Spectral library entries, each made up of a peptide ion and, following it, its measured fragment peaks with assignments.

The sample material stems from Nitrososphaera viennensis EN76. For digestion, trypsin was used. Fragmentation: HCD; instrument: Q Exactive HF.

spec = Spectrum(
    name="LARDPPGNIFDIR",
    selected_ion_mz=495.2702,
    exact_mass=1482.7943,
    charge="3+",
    productMz=[120.080, 130.065, 136.075, 147.112, 157.133, 158.092, 159.091, 171.112, 175.118, 185.092, 199.107, 200.139, 213.087, 213.159, 228.630, 239.628, 240.097, 253.626, 263.160, 269.124, 271.176, 275.123, 277.157, 288.202, 294.166, 314.133, 325.186, 325.683, 327.166, 341.227, 343.171, 353.181, 369.667, 391.233, 401.285, 402.702, 403.228, 410.200, 411.215, 445.245, 456.254, 506.245, 514.371, 550.296, 553.308, 564.279, 577.332, 594.299, 599.349, 613.437, 663.385, 676.399, 707.382, 749.373, 777.423, 791.427, 793.428, 817.415, 821.423, 834.443, 862.464, 906.515, 914.466, 931.497],
    rel_int=[15, 7, 5, 5, 4, 4, 5, 13, 19, 4, 5, 6, 5, 5, 10, 4, 5, 7, 4, 4, 4, 3, 12, 100, 7, 7, 8, 5, 4, 4, 4, 6, 4, 20, 4, 5, 23, 7, 7, 10, 29, 5, 4, 56, 22, 5, 5, 4, 4, 5, 13, 5, 20, 8, 7, 12, 5, 8, 51, 14, 4, 4, 4, 4],
    ann=["imm. F", "", "", "", "a2", "y1-NH3", "", "", "y1", "int. DP-CO", "", "", "int. DP", "", "b4^2+", "", "", "", "", "int. PGN", "y2-NH3", "", "b5^2+", "y2", "", "", "", "b6^2+", "", "b3", "int. ARD", "", "", "", "", "b8-NH3^2+", "y3", "", "b8^2+", "", "b4", "", "", "y4", "b5", "", "", "", "", "", "y5", "", "b7", "", "y6", "", "a8", "y7-NH3", "b8", "y7", "", "", "y8-NH3", "y8"]
)
Assignment confidence: secure

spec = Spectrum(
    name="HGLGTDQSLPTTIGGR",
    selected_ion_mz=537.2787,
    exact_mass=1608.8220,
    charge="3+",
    productMz=[129.065, 136.075, 138.091, 158.092, 171.112, 173.128, 175.118, 181.097, 195.087, 198.087, 199.107, 199.144, 232.140, 262.150, 272.135, 282.128, 282.145, 289.161, 290.160, 290.644, 291.137, 300.154, 308.171, 313.113, 333.188, 342.194, 351.199, 355.166, 365.192, 380.671, 389.676, 398.681, 402.245, 407.742, 448.229, 466.239, 476.252, 481.730, 503.292, 513.731, 563.255, 581.266, 598.293, 604.340, 614.324, 657.365, 683.382, 684.373, 695.354, 701.392, 709.324, 750.349, 759.403, 760.332, 768.360, 778.345, 796.356, 814.479, 846.431, 863.434, 881.445, 891.429, 901.508, 909.440],
    rel_int=[1, 2, 2, 2, 4, 2, 3, 2, 3, 3, 4, 2, 2, 3, 2, 3, 2, 6, 2, 2, 2, 2, 2, 2, 2, 2, 23, 3, 2, 3, 21, 6, 4, 2, 4, 5, 2, 2, 13, 2, 2, 13, 5, 13, 3, 3, 8, 4, 2, 100, 10, 2, 2, 2, 2, 31, 24, 3, 2, 2, 4, 7, 3, 9],
    ann=["", "", "", "y1-NH3", "int. GL", "", "y1", "int. PT-H2O", "b2", "", "int. PT", "", "y2", "", "y3-NH3", "b6-H2O^2+", "int. PTT-H2O", "y3", "b3-H2O", "", "b6^2+", "int. PTT", "b3", "", "", "y7-H2O^2+", "y7^2+", "b7^2+", "b4", "", "b8-H2O^2+", "b8^2+", "y4", "y8^2+", "b5-H2O", "b5", "", "", "y5", "", "b6-H2O", "b6", "", "y6", "y12-H2O^2+", "", "y7-H2O", "", "", "y7", "b7", "", "", "", "a8", "b8-H2O", "b8", "y8", "", "", "a9", "b9-H2O", "y9", "b9"]
)
Assignment confidence: secure

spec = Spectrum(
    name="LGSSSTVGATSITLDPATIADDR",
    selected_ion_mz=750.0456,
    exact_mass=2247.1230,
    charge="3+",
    productMz=[141.102, 143.118, 169.096, 171.112, 173.128, 175.118, 187.143, 215.138, 229.118, 252.133, 270.144, 284.160, 290.145, 330.165, 345.102, 420.713, 429.718, 476.208, 589.292, 596.302, 601.348, 601.848, 614.313, 632.322, 690.339, 714.934, 756.449, 756.952, 758.414, 761.375, 788.450, 788.950, 812.995, 813.492, 840.419, 843.418, 844.989, 845.489, 846.444, 858.429, 870.506, 903.006, 912.438, 927.524, 928.024, 930.449, 932.476, 933.481, 960.023, 973.456, 985.038, 985.538, 1008.527, 1009.028, 1017.037, 1017.537, 1043.533, 1045.559, 1046.563, 1086.536, 1144.581, 1187.587, 1201.683, 1202.689],
    rel_int=[7, 4, 7, 4, 4, 14, 100, 23, 4, 4, 6, 4, 20, 15, 4, 7, 18, 11, 8, 4, 4, 5, 4, 4, 19, 4, 5, 7, 10, 12, 6, 10, 5, 6, 4, 4, 6, 8, 6, 79, 4, 7, 5, 4, 10, 7, 7, 7, 19, 25, 11, 31, 4, 7, 11, 56, 4, 5, 7, 8, 7, 10, 4, 5],
    ann=["", "a2", "", "b2", "", "y1", "", "", "", "int. PAT-H2O", "int. PAT", "", "y2", "int. TLD", "", "y8-H2O^2+", "y8^2+", "y4", "y5", "", "", "", "b7-H2O", "b7", "y6", "", "", "", "", "y7", "", "", "", "", "y8-H2O", "b10-H2O", "", "", "", "y8", "", "", "", "", "", "b11-H2O", "", "", "", "y9", "", "", "", "", "", "", "b12-H2O", "", "", "y10", "b13-H2O", "y11", "", ""]
)
Assignment confidence: secure